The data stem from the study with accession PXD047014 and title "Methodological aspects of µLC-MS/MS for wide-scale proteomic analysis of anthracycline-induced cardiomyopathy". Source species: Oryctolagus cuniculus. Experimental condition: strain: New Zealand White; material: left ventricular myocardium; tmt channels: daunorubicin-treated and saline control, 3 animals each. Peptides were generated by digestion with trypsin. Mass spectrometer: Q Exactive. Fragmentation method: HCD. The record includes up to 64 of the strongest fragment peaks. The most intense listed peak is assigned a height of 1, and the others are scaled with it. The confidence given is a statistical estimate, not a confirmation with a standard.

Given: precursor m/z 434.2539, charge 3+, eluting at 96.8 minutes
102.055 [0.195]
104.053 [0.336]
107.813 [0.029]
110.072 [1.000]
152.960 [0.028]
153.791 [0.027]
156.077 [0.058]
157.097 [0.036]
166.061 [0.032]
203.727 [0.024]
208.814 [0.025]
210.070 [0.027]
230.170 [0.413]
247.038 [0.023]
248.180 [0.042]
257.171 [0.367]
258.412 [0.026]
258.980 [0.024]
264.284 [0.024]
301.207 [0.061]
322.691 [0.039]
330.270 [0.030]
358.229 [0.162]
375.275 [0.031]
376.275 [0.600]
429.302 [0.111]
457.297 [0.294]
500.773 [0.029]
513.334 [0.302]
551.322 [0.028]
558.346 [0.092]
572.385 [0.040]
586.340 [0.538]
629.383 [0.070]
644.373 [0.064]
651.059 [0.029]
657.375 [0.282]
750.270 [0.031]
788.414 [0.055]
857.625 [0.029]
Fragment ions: [(376.275, "y1"), (513.334, "y2"), (257.171, "y2(2+)"), (644.373, "y3"), (322.691, "y3(2+)"), (500.773, "y7(2+)"), (301.207, "b1"), (358.229, "b2"), (457.297, "b3"), (586.340, "b4"), (657.375, "b5"), (788.414, "b6"), (429.302, "a3"), (558.346, "a4"), (629.383, "a5"), (157.097, "internal GV"), (102.055, "imm(E)"), (104.053, "imm(M)"), (110.072, "imm(H)"), (230.170, "tag ion")]
Best match: (tmt)-AGVEAMHK(tmt)
Confidence in the match: very high
Chemical formula: C51[13C]8H99N13[15N]2O15S
Calculated mass: 1299.7375 Da
Explained intensity: 89%
Bond coverage: 7 of 7
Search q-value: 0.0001